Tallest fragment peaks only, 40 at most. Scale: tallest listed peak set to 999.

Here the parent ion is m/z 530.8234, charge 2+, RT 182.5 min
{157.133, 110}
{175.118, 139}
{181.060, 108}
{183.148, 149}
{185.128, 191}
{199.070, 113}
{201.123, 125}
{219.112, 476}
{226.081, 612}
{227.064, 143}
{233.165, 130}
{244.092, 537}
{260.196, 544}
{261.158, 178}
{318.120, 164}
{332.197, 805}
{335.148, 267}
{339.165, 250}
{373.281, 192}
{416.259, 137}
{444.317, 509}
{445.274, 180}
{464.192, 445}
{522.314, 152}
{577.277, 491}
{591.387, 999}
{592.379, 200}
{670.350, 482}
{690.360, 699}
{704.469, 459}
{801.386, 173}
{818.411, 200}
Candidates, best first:
#1 QDIIFALLK: 99%
Elemental formula: C51H85N11O13; Precursor error: -0.6 ppm; Matched intensity: 65%; Source protein: Transcription termination factor Rho (rho, Q9HTV1)
Fragment matches:
157.133 → internal-AL-CO
185.128 → internal-AL
219.112 → internal-FA
226.081 → b2-H2O
227.064 → b2-NH3
233.165 → internal-IF-CO
244.092 → b2
260.196 → y2
261.158 → internal-IF
332.197 → internal-IFA
339.165 → b3-H2O
373.281 → y3
444.317 → y4
522.314 → precursor-NH3^2+
591.387 → y5
670.350 → b6-H2O
704.469 → y6
Probable second peptide in the scan: GSTGENLLQLLEC(cam)R/3 at m/z 530.60, with y1 175.118, y2 335.148, y3 464.192, y4 577.277, y5 690.360, y6 818.411

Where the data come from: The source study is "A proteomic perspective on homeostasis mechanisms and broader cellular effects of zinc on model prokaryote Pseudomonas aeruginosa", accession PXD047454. Material from Pseudomonas aeruginosa PAO1 was analysed. The sample was digested using trypsin. The instrument in this experiment was Q Exactive.